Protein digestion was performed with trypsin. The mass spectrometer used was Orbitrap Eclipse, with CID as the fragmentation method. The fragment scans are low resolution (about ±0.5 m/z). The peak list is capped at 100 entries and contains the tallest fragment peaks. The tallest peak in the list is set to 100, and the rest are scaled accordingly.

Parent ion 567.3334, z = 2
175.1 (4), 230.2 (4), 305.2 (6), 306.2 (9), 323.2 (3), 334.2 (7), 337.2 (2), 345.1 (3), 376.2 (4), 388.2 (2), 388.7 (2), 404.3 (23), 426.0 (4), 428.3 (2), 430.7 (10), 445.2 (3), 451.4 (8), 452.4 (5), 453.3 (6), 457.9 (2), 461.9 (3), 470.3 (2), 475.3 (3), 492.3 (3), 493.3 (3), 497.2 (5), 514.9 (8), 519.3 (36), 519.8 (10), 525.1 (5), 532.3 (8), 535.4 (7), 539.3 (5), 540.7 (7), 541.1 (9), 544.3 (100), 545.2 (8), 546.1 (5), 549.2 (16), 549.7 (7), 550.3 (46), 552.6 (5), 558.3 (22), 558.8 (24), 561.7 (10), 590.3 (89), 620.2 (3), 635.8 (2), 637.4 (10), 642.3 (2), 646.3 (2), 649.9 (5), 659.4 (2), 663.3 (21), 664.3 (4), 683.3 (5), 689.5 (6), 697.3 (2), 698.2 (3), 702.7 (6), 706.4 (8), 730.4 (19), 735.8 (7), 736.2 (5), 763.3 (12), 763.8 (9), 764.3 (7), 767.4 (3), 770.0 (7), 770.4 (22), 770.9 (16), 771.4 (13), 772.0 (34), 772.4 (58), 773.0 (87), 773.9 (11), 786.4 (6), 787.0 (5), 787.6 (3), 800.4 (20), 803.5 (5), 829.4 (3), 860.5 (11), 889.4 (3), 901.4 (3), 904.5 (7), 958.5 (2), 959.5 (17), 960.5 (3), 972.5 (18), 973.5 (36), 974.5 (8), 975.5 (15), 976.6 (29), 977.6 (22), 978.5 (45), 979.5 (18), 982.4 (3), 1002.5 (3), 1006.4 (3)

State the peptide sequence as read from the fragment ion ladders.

The precursor at m/z 567.3334 with charge 2+ has a neutral mass of 1132.652 Da.

y series, read from the C-terminus, starting from water plus a proton (19.018):
y1 175.1: +156.1 = R
y ion 445.2: +270.1 = a mass that would fit N + R
y ion 544.3: +99.1 = V
y ion 730.4: +186.1 = a mass that would fit W, or A + D, or E + G, or S + V
MH+ minus the last y ion: 403.3 = V with the terminal +304.21

b-ion ladder, read starting at the N-terminus, from a single proton (1.007):
b1 404.3: +403.3 = V with the terminal +304.21
b2 475.3: +71.0 = A
b3 590.3: +115.0 = D
b4 689.5: +99.2 = V
b5 803.5: +114.0 = N
b6 860.5: +57.0 = G
b7 959.5: +99.0 = V
The gap from the last b ion to the whole peptide (MH+, less water) is 156.1, which corresponds to R

The peptide matched here is [+304.2071]-VADVNGVR; its mass is calculated as 1132.653 Da.

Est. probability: 0.99
Peak labels:
y5+: 544.3
b3+: 590.3
b1+: 404.3
parent-H2O++: 558.3
y7+: 730.4
b7+: 959.5
b6+: 860.5
y5+ 13C: 545.2
b4+: 689.5
b5-NH3+: 786.4
b5+: 803.5
y1+: 175.1
a1+: 376.2
b2+: 475.3
b7+ 13C: 960.5
y4+: 445.2
y4-NH3+: 428.3
y6-NH3+: 642.3